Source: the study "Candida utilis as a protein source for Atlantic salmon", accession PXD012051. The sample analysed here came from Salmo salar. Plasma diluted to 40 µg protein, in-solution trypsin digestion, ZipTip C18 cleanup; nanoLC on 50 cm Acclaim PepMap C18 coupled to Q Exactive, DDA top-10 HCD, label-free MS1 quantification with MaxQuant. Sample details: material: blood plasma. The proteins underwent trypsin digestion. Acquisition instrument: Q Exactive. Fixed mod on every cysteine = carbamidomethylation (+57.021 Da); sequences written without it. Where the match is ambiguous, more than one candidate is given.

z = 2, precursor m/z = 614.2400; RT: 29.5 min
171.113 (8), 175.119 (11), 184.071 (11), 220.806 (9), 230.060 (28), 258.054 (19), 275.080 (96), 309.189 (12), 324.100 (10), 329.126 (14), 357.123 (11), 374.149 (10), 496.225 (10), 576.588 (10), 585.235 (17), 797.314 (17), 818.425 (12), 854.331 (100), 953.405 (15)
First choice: CNVGPDDCYK - 90%
Modifications: only the fixed ones; Formula: C49H74N14O19S2; Error: -3.4 ppm; Share of listed intensity explained: 70%; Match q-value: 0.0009; From protein: trypsin (habp2, A0A1S3N3C0); Location: 191-200; Measured neutral mass: 1226.465 Da; Order not fixed by the main ion series: C1-N2, P5-D6, D7-K10
Marked peaks: 854.331 y7, 275.080 b2, 258.054 b2-NH3, 585.235 y4, 797.314 y6, 953.405 y8, 357.123 b3-NH3, 374.149 b3, 324.100 CY internal